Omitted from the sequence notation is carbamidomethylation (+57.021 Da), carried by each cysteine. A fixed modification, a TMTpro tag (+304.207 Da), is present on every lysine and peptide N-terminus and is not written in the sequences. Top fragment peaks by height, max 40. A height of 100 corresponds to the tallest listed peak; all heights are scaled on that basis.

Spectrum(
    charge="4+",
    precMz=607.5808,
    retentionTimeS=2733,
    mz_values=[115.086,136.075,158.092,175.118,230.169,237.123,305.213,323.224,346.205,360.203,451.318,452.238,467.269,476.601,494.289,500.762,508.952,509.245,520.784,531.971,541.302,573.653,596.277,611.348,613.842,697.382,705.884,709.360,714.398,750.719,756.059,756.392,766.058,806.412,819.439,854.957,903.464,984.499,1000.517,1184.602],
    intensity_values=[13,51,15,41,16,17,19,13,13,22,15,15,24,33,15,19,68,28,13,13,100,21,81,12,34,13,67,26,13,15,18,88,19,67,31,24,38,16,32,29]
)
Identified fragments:
y(1) +R 175.118
y(5) 509.245
y(6) +S 596.277
y(7) +I 709.360
y(8) +P 806.412
y(9) +P 903.464
y(9)²⁺ 452.238
y(10) +P 1000.517
y(10)²⁺ 500.762
y(12) +P[Oxidation]A 1184.602
y(16)²⁺ 819.439
y(17)²⁺ +A 854.957
b(3)²⁺ +REE 360.203
b(10)²⁺ 714.398
b(10)³⁺ 476.601
b(11)³⁺ +P 508.952
b(12)³⁺ +P 541.302
b(13)³⁺ +P 573.653
b(14)³⁺ +I 611.348
b(18)³⁺ 697.382
y(1)-NH3 158.092
b(8)-NH3²⁺ 613.842
b(10)-NH3²⁺ 705.884
imm. Y 136.075
cleaved tag 305.213
Proposed sequence: REEAPSLRP[Oxidation]APPPISGGGYR [65%]; else REEAP[Oxidation]SLRPAPPPISGGGYR [10%]
These differ only in where the modification sits.
Measured neutral mass: 2426.294 Da

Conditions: Sample source (organism): Homo sapiens. Digestion protease: trypsin. Spectra were recorded on Orbitrap Exploris 480 using HCD fragmentation.